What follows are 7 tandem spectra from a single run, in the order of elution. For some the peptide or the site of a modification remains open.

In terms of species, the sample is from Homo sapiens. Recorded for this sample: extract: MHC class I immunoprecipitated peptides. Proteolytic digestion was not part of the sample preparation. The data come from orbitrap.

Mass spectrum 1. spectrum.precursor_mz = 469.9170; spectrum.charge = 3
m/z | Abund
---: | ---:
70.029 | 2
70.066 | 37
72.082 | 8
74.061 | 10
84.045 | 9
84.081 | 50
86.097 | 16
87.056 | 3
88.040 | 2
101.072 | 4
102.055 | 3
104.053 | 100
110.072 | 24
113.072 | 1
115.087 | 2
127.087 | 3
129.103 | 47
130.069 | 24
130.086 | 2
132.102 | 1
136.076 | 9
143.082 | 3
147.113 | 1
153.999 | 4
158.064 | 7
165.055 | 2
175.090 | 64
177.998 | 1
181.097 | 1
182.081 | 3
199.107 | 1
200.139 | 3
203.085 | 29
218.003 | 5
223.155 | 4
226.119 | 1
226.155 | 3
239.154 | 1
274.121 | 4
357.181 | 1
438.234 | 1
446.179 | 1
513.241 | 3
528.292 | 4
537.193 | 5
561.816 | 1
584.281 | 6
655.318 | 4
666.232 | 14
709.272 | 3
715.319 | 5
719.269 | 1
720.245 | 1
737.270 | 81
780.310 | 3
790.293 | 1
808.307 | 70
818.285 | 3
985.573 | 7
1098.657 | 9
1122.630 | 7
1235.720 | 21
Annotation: -
Call: no peptide assigned

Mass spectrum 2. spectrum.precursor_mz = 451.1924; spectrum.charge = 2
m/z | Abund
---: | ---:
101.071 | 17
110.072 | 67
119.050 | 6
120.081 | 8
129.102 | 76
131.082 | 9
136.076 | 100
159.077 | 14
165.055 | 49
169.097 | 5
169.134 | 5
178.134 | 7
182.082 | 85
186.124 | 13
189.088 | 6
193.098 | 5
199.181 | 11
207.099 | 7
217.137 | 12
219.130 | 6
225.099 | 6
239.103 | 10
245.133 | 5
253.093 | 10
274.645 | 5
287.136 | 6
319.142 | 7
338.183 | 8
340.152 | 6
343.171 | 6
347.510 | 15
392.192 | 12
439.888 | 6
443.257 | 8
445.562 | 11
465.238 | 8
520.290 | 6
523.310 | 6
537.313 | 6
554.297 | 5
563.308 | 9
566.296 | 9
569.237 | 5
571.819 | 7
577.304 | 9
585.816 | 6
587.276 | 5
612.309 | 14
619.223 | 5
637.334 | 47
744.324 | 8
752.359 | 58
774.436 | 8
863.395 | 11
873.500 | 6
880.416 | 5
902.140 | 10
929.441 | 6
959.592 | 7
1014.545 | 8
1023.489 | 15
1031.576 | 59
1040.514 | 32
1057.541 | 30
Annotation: {"182.082": "y(1) +Y", "239.103": "y(2) +G", "340.152": "y(3) +T", "159.077": "b(2) +AS", "287.136": "b(3) +Q", "131.082": "a(2)", "101.071": "Q immonium", "136.076": "Y immonium"}
Call: ASQAGM[+15.9949]TGY
Match probability: 65%

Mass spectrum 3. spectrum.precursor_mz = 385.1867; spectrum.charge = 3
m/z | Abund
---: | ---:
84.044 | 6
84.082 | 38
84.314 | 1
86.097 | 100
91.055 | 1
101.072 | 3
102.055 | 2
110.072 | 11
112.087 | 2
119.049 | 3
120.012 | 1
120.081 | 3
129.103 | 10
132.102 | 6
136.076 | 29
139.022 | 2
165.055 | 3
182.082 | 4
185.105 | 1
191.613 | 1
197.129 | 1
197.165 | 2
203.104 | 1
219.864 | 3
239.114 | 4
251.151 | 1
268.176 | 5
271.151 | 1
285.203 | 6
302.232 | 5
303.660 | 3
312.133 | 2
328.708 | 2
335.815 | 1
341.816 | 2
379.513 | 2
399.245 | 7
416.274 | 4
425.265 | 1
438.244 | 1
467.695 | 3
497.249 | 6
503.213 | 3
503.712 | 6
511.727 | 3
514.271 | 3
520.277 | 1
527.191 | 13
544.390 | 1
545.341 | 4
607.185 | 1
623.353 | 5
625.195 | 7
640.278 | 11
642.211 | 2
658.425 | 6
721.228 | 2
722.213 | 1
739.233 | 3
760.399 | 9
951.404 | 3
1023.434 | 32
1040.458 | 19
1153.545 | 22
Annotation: -
Call: unidentified

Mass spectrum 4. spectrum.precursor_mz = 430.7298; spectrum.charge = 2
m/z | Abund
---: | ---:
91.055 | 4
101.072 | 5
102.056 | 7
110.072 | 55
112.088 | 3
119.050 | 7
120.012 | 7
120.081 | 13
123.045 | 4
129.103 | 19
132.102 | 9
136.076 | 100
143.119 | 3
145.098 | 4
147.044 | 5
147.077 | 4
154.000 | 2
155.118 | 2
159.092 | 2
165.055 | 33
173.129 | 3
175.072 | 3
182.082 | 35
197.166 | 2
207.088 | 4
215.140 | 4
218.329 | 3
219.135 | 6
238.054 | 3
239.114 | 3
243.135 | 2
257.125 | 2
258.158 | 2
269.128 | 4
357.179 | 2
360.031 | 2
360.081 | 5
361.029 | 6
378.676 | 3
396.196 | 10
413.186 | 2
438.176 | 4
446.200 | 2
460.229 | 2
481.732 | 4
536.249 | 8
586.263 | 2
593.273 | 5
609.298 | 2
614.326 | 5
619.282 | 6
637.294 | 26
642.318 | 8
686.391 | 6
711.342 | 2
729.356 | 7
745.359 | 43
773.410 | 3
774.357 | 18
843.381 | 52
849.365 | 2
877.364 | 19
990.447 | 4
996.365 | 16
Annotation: {"132.102": "y(1) +L", "219.135": "y(2) +S", "686.391": "y(6)", "773.410": "y(7) +S", "175.072": "b(2) +SS", "446.200": "b(4) +DR", "642.318": "b(6) +PV", "729.356": "b(7) +S", "711.342": "b(7)-18", "147.077": "a(2)", "614.326": "a(6)", "112.088": "R-17 immonium"}
Call: SSDRPVSL
Match probability: 80%

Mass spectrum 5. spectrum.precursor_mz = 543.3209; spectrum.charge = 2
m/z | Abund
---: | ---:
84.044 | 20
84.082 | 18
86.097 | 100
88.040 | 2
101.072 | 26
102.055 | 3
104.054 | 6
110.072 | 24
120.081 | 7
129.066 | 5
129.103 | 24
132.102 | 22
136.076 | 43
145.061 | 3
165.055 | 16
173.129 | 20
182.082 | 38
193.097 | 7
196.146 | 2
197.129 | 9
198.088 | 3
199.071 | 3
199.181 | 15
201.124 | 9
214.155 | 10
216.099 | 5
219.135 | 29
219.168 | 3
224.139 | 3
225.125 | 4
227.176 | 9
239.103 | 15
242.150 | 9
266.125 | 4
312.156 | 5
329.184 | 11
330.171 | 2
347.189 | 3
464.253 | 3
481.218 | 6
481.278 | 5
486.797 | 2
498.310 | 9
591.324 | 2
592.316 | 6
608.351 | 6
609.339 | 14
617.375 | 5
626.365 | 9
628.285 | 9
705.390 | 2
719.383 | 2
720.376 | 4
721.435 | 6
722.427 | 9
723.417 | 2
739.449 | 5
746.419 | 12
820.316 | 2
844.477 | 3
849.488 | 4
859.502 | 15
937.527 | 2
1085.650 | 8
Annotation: {"132.102": "y(1) +I", "219.135": "y(2) +S", "347.189": "y(3) +Q", "242.150": "b(2) +QL", "498.310": "b(4) +KQ", "626.365": "b(5) +Q", "739.449": "b(6) +I", "201.124": "y(2)-18", "329.184": "y(3)-18", "224.139": "b(2)-18", "225.125": "b(2)-17", "481.278": "b(4)-17", "608.351": "b(5)-18", "609.339": "b(5)-17", "721.435": "b(6)-18", "722.427": "b(6)-17", "101.072": "a(1)", "214.155": "a(2)", "198.088": "internal QS-18", "216.099": "internal QS", "84.044": "Q-17 immonium", "84.082": "K-17 immonium", "86.097": "L/I immonium"}
Call: QLKQQIQSI
Match probability: 98%
Modified residues: none
Source protein: NHP2-like protein 1 (SNU13, P55769)
Order not shown by the fragments: Q1-L2, K3-Q4

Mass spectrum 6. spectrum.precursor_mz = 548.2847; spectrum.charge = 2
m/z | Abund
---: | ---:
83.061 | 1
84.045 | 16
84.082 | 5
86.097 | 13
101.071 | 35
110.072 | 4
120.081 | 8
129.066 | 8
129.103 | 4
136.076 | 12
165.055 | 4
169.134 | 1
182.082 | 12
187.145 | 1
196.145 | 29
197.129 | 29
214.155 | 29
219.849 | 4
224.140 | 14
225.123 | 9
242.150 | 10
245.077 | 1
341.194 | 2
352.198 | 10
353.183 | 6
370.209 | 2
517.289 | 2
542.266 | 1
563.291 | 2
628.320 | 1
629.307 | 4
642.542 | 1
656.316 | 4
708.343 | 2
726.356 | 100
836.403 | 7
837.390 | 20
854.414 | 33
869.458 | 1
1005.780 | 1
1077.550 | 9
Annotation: {"182.082": "y(1) +Y", "542.266": "y(4) +RGF", "629.307": "y(5) +S", "726.356": "y(6) +P", "854.414": "y(7) +Q", "242.150": "b(2) +QI", "370.209": "b(3) +Q", "708.343": "y(6)-18", "836.403": "y(7)-18", "837.390": "y(7)-17", "224.140": "b(2)-18", "225.123": "b(2)-17", "352.198": "b(3)-18", "353.183": "b(3)-17", "101.071": "a(1)", "214.155": "a(2)", "341.194": "internal PSR", "84.045": "Q-17 immonium", "86.097": "L/I immonium", "120.081": "F immonium", "136.076": "Y immonium"}
Call: QIQPSRGFY
Match probability: 98%
Modified residues: none
Source protein: E3 ubiquitin-protein ligase TRIM62 (TRIM62, Q9BVG3)
Order not shown by the fragments: Q1-I2, R6-F8

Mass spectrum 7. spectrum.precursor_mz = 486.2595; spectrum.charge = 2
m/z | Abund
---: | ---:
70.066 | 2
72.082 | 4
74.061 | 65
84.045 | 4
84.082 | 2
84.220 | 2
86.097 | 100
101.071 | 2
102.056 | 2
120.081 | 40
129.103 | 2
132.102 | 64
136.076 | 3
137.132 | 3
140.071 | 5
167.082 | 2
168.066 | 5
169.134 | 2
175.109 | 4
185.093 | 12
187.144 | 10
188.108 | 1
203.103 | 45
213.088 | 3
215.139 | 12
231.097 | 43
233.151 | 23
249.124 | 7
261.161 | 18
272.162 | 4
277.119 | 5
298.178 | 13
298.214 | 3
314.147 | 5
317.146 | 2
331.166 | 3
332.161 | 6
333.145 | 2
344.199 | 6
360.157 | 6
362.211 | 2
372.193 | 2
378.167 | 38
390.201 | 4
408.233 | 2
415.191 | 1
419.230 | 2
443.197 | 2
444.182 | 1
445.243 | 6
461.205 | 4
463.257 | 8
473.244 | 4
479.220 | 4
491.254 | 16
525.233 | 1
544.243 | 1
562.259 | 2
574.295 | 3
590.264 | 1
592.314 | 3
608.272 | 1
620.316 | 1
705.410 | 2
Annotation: {"132.102": "y(1) +I", "233.151": "y(2) +T", "231.097": "b(2) +TE", "378.167": "b(3) +F", "491.254": "b(4) +I", "215.139": "y(2)-18", "463.257": "y(4)-18", "213.088": "b(2)-18", "360.157": "b(3)-18", "473.244": "b(4)-18", "620.316": "b(5)-18", "74.061": "a(1)", "203.103": "a(2)", "249.124": "internal FT", "261.161": "internal FI", "277.119": "internal EF", "344.199": "internal IFT-18", "362.211": "internal IFT", "372.193": "internal EFI-18", "390.201": "internal EFI", "84.045": "E-18 immonium", "86.097": "L/I immonium", "102.056": "E immonium", "120.081": "F immonium"}
Call: TEFIFTTI
Match probability: 85%
Modified residues: none
Source protein: Isoleucine--tRNA ligase, cytoplasmic (IARS1, P41252)
Order not shown by the fragments: T1-E2, F5-T6